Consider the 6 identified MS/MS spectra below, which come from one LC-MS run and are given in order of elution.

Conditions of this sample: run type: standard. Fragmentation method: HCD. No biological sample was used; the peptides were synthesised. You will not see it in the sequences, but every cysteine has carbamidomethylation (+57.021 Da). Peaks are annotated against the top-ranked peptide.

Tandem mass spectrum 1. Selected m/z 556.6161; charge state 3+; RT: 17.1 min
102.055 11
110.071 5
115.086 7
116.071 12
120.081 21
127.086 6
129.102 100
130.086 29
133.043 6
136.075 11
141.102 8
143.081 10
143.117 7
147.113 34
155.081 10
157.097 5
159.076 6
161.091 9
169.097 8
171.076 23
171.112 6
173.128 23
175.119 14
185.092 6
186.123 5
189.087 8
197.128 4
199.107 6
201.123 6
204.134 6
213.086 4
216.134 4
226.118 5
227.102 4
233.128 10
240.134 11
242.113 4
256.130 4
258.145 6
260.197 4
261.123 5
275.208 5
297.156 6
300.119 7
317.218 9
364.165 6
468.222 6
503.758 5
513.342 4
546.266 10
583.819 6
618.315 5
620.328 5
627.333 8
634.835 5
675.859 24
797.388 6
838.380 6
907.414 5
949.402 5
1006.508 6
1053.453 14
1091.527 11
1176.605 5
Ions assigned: y1-H2O (129.102); y1 (147.113); y1-NH3 (130.086); y13 2+ (675.859); b2-H2O (171.076); immonium E (102.055); a2 (161.091); y3 (317.218); y12 2+ (627.333); b2 (189.087); b3-H2O (300.119); y11 2+ (583.819); immonium H (110.071); y5 (513.342); y2 (260.197); int ASP (256.130)
Possible sequences:
- STEPSHSRDASPVGIK, probability 99%

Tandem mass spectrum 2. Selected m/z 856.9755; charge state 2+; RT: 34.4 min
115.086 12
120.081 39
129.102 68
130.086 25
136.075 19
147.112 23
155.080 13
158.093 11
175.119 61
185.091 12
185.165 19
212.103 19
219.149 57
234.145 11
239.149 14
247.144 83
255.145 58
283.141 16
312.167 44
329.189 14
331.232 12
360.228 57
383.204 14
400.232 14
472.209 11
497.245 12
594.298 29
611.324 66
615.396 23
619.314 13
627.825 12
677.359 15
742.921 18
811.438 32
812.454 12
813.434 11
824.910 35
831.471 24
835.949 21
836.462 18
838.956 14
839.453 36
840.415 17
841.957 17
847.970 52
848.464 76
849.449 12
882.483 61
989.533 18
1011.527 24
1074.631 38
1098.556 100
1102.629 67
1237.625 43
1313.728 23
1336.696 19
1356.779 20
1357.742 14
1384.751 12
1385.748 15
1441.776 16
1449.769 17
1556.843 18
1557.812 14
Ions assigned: y11 (1098.556); b2 (247.144); parent-NH3 2+ (848.464); b10 (1102.629); y6 (611.324); y9 (882.483); y1 (175.119); y2-NH3 (255.145); a2 (219.149); b3 (360.228); parent-H2O 2+ (847.970); y3-NH3 (312.167); y12-NH3 (1237.625); immonium F (120.081); a10 (1074.631); y8 (811.438); y6-NH3 (594.298); y10 (1011.527); b7 (831.471); b12 (1313.728); b5 (615.396); y13-NH3 (1336.696); int PN (212.103); b9 (989.533); y14-NH3 (1449.769); b14 (1441.776); int PNA (283.141); y13 2+ (677.359); b13 iso1 (1385.748); y4-NH3 (383.204); y3 (329.189); y4 (400.232); y12-NH3 2+ (619.314); int GP (155.080); y5-NH3 (497.245); b13 (1384.751); y12 2+ (627.825); y1-NH3 (158.093)
Possible sequences:
- FVLVRSEASLPNAGPR, probability 99%

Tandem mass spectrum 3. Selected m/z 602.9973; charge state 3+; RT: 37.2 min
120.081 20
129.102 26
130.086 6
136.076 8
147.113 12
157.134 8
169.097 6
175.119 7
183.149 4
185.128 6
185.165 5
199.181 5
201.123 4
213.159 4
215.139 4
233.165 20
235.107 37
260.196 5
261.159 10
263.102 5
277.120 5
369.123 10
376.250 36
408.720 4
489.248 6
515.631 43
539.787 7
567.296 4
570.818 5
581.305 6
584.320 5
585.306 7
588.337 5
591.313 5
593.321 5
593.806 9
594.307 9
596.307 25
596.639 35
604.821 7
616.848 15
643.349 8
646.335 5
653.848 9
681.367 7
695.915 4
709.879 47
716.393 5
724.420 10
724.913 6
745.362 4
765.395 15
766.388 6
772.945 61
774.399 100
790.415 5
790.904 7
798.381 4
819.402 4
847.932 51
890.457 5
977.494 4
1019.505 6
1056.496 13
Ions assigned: b14 2+ (774.399); y14 2+ (772.945); b13 2+ (709.879); y14 3+ (515.631); a2 (235.107); y1-H2O (129.102); immonium F (120.081); b14-H2O 2+ (765.395); y1 (147.113); y13 2+ (724.420); y1-NH3 (130.086); y2 (260.196); b2 (263.102); int PGPHEK (646.335); y12 2+ (695.915)
Possible sequences:
- DFPGPHEKGLVLQELK, probability 90%

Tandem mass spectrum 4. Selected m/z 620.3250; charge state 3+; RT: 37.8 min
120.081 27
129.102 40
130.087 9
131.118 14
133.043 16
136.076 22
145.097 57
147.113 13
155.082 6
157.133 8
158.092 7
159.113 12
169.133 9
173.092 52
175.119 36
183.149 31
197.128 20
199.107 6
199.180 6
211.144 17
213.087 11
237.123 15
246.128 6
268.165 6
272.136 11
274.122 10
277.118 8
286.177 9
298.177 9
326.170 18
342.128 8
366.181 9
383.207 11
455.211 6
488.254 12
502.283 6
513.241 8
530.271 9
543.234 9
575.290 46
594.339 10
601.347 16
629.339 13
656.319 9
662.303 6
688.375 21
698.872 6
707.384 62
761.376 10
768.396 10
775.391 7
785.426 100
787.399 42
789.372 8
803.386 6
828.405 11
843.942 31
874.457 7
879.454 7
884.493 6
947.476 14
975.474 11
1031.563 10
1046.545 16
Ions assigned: y7 (785.426); y12 2+ (707.384); a2 (145.097); b2 (173.092); y5 (575.290); y13 2+ (787.399); y1 (175.119); y14 2+ (843.942); int PL-CO (183.149); immonium F (120.081); y6 (688.375); int VP (197.128); int PL (211.144); immonium C(cam) (133.043); a8 (947.476); int PERFV (629.339); y4 (488.254); b7 (828.405); y2-NH3 (272.136); b8 (975.474); y10 2+ (594.339); y7-NH3 (768.396); int LC (274.122); y9 (1031.563); b3 (286.177); int CPER (543.234); int PERF (530.271); int PLS (298.177); int VP-CO (169.133); y1-NH3 (158.092); y15 2+ (879.454); b2-H2O (155.082); y8 (884.493); int LC-CO (246.128); b3-H2O (268.165); y12-NH3 2+ (698.872)
Possible sequences:
- TALCPERFVPLSAQNR, probability 99%

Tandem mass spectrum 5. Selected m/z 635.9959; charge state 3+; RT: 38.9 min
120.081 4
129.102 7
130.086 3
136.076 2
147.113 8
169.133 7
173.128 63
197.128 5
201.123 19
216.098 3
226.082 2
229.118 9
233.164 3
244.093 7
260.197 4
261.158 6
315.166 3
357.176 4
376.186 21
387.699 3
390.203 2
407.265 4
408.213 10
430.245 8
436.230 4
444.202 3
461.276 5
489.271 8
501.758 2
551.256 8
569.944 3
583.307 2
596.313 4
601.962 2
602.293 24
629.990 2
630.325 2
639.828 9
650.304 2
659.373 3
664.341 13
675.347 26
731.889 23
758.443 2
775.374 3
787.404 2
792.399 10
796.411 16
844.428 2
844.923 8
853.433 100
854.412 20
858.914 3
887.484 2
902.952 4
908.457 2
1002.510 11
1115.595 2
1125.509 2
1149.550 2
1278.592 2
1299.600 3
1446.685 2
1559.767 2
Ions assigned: y14 2+ (853.433); a2 (173.128); y11 2+ (675.347); y12 2+ (731.889); b2 (201.123); y13 2+ (796.411); y6-NH3 (792.399); y10 2+ (639.828); y1 (147.113); y14-NH3 2+ (844.923); y1-H2O (129.102); int NE (244.093); int FL (261.158); y2 (260.197); y9 2+ (596.313); immonium F (120.081); int NEL (357.176); y3 (407.265); b3 (315.166); int FL-CO (233.164); y1-NH3 (130.086); int NE-CO (216.098); parent-NH3 3+ (630.325); y14-H2O 2+ (844.428); int NE-H2O (226.082); parent-H2O 3+ (629.990); int IEF (390.203); y13-H2O 2+ (787.404)
Possible sequences:
- TVNELASPRECIEFLK, probability 99%
Probable second peptide in the scan: KTLTNTVEDIQIDNFR (3+, m/z 636.33): y3 (436.230); y4 (551.256); b6 (659.373); y5 (664.341); b7 (758.443); b8 (887.484); b9 (1002.510); b10 (1115.595); y9 (1149.550)

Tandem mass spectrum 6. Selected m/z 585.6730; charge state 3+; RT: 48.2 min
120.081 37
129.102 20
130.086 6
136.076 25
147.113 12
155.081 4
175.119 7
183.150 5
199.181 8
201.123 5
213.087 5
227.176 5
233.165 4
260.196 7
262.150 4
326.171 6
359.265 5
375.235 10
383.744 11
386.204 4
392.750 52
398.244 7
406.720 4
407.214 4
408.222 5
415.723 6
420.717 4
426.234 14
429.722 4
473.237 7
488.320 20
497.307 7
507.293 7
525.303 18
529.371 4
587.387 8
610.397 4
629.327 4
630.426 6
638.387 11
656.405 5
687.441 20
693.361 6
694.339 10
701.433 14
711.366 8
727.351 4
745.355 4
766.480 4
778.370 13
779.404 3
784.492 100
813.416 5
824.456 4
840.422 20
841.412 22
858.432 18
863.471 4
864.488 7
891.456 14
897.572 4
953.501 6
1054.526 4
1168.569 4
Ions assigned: y8 (784.492); y8 2+ (392.750); b2-H2O 2+ (120.081); b7-NH3 (841.412); y1-H2O (129.102); b7-H2O (840.422); y7 (687.441); b7 (858.432); int PGTGLV (525.303); int PGTGL (426.234); y1 (147.113); y8-H2O 2+ (383.744); b6-NH3 (694.339); b6 (711.366); y2 (260.196); int PDLF (473.237); b8-H2O (953.501); b6-H2O (693.361); y1-NH3 (130.086); y6 (630.426); int PDL (326.171); int PD (213.087); y3 (359.265); y9 (897.572); b7-H2O 2+ (420.717); y8-H2O (766.480); b7 2+ (429.722); int PG (155.081); b3 (386.204); y5 (529.371)
Possible sequences:
- QKEPDLFIPGTGLVLK, probability 99%